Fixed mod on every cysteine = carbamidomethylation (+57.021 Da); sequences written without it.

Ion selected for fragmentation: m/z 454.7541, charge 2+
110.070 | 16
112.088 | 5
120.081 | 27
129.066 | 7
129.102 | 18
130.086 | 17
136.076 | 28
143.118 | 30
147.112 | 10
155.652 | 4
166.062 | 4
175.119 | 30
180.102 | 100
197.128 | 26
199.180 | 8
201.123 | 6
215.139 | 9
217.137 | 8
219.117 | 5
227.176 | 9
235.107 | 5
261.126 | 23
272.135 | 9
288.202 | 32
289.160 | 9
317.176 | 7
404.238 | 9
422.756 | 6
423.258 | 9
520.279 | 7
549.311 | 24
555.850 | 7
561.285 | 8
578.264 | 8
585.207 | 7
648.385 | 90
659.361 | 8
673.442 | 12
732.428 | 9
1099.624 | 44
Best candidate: LM(ox)VFINR
Posterior probability: 95%
Lower-ranked matches: -
Molecular formula: C41H69N11O10S
Error: -1.4 ppm
Share of listed intensity explained: 36%
Neutral mass: 907.494 Da
Annotation: y1 = 175.119, y2 = 289.160, y4 = 549.311, y5 = 648.385, b2 = 261.126, y2-NH3 = 272.135, b2-CH4SO = 197.128, parent-CH4SO++ = 422.756, imm(R-NH3) = 112.088, imm(F) = 120.081

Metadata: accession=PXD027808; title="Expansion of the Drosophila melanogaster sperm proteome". The sample is from Drosophila melanogaster. Proteomic analysis of sperm isolated from seminal vesicles of Drosophila melanogaster males to expand the sperm proteome. Sperm came from 7-day-old virgin and mated males, about 300 males pooled per replicate, with two biological replicates per condition planned. Sample details: strain: w1118; material: sperm from seminal vesicles; time: 7 days old; medium: cornmeal medium. Protein digestion was performed with trypsin. The instrument in this experiment was Q Exactive.